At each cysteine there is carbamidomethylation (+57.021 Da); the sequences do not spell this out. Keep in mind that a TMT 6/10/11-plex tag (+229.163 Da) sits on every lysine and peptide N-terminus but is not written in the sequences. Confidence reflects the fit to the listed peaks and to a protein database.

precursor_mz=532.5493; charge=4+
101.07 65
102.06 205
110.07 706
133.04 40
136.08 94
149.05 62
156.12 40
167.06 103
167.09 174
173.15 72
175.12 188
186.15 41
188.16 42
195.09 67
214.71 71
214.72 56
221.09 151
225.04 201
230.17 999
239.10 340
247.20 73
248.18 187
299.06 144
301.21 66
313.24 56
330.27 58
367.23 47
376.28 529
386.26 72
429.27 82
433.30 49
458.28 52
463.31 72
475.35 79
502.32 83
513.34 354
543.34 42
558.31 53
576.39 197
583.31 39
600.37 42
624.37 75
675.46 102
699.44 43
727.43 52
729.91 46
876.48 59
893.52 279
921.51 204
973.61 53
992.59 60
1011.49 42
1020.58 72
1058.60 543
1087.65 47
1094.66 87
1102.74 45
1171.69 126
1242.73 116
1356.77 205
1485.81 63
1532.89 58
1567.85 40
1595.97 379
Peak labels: 376.28 y1; 513.34 y2; 1058.60 b5; 1171.69 b6; 1242.73 b7; 1356.77 b8; 1485.81 b9; 624.37 y3-H2O; 876.48 y11-H2O 2+; 101.07 immonium Q; 102.06 immonium E; 110.07 immonium H; 230.17 whole tag
Peptide: QNNKDIANEEHK - almost certain, 99%
Formula: C82[13C]12H154N23[15N]3O29
Calculated monoisotopic mass: 2126.1689 Da
Explained intensity: 46%
Protein: Testis-expressed protein 9 (TEX9, Q8N6V9)
Observed mass: 2126.168 Da
Order not fixed by the main ion series: Q1-D5

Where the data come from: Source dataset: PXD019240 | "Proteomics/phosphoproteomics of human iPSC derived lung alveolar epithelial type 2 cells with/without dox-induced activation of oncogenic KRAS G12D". Sample origin: Homo sapiens. Conditions of this sample: strain: iPSC line with NKX2-1 GFP and SFTPC tdTomato reporters; material: iPSC-derived alveolar epithelial type 2 cells; genotype: doxycycline-inducible KRAS G12D in AAVS1; extract: whole proteome; tmt mix: doxycycline vs vehicle. Enzyme: trypsin. Which instrument? Q Exactive HF-X. Fragments with a clear isotope pattern were recalculated as singly charged ions.